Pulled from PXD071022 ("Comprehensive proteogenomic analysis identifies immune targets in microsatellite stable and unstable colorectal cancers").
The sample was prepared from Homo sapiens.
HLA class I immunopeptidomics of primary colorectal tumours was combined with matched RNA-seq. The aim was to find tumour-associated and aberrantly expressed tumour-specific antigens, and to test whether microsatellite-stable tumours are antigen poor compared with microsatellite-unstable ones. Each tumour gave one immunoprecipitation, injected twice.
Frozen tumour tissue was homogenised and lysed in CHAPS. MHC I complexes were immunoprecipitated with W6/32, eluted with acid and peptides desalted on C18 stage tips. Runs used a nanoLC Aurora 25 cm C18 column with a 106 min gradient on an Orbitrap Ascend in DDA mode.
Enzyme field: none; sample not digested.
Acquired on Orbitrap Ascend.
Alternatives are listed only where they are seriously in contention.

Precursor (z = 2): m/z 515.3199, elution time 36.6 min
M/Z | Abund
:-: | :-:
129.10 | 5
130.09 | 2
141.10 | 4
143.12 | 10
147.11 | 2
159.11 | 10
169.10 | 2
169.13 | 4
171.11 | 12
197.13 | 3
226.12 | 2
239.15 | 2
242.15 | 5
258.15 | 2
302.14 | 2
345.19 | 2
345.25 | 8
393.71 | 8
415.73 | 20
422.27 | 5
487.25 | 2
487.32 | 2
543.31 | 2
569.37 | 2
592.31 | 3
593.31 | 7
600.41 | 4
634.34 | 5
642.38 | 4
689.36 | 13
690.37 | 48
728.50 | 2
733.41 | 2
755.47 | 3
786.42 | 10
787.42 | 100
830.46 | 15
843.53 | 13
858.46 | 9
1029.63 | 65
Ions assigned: y_1+ 147.11; y_4+ 487.32; y_5+ 600.41; y_6+ 728.50; y_7+ 843.53; y_7++ 422.27; b_3+ 302.14; b_5+ 543.31; b_6+ 642.38; b_7+ 755.47; y_1-H2O+ 129.10; y_1-NH3+ 130.09; y_2-NH3+ 258.15; b_2-H2O+ 169.10; a_2+ 159.11; p+ 1029.63
Peptide call: SVDKIVIQK 90%
Elemental formula: C46H84N12O14
Precursor error: +2.2 ppm
Explained intensity: 30%
Bonds covered: 7 of 8
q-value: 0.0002
Neutral mass: 1028.625 Da
Residues whose order the peaks leave open: S1-V2
Probable co-eluting peptide: VAAPPPKNSF (2+, m/z 514.28): b_2+ 171.11; b_3+ 242.15; y_5+ 592.31; y_6+ 689.36; y_7+ 786.42